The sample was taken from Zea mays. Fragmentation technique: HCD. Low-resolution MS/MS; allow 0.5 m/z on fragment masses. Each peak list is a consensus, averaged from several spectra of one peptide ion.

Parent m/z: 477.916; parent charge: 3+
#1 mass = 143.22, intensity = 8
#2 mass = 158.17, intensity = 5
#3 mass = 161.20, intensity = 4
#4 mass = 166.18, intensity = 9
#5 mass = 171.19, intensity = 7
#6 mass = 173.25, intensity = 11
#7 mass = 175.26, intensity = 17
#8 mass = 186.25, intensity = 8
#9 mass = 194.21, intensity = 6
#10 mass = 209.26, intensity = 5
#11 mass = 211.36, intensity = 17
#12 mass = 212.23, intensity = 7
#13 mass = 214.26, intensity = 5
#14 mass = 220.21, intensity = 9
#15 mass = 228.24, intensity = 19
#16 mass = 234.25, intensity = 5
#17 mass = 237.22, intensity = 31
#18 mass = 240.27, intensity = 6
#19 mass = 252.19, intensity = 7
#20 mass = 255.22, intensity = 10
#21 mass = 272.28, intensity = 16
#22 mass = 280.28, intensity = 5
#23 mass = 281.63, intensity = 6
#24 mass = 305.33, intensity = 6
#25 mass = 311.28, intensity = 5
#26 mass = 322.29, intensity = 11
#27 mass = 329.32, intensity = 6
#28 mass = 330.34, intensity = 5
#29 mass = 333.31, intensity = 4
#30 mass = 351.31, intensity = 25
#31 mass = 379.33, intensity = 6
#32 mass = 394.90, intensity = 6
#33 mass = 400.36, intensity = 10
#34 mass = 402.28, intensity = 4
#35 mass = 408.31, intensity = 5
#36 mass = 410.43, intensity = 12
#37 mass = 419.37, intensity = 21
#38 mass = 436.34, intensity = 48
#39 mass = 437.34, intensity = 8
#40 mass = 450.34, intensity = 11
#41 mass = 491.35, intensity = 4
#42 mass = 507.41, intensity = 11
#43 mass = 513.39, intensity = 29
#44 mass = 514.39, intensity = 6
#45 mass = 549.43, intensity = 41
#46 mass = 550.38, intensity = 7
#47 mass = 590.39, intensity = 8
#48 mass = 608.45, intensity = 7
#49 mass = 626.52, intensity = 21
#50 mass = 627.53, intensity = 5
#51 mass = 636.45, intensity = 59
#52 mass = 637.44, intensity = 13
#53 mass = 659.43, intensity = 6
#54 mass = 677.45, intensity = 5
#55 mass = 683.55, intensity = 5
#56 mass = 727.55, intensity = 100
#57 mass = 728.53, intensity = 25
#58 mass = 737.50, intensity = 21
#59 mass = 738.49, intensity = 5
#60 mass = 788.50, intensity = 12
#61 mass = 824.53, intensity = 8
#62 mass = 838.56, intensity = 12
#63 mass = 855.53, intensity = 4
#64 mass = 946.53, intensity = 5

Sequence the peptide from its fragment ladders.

The 3+ precursor at m/z 477.916 corresponds to a neutral mass of 1430.726 Da.

y series from the C-terminal end, starting value H2O + H+ (19.018):
y1 175.26: +156.24 = R
y2 322.29: +147.03 = F
y3 436.34: +114.05 = N
y4 549.43: +113.09 = L/I
y5 636.45: +87.02 = S
y6 737.50: +101.05 = T
y7 824.53: +87.03 = S
Last y ion to MH+: 607.20 = a gap of unknown composition

b series, N-terminal residue first, counted from a proton (1.007):
b2 237.22: +236.21 = a gap that could be H + V
b3 351.31: +114.09 = N
b4 450.34: +99.03 = V
b5 507.41: +57.07 = G
b6 608.45: +101.04 = T

These steps get as far as [236.21]NVGTSTSLNFR, leaving the gaps open. L = Leu or Ile.

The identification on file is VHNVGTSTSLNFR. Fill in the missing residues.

VH accounts for the 236.21 gap (calc. 236.127).
Calculated mass 1430.727 Da; observed 1430.726 Da.

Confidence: 0.99
Peak identities: y1-NH3 158.17, y1 175.26, a2 209.26, b2 237.22, y2 322.29, b3-H2O 333.31, b3 351.31, y3-NH3 419.37, y3 436.34, y3 iso1 437.34, b4 450.34, b5 507.41, y4 549.43, y4 iso1 550.38, b6-H2O 590.39, b6 608.45, y5 636.45, y5 iso1 637.44, b7-H2O 677.45, y6 737.50, y6 iso1 738.49, y7 824.53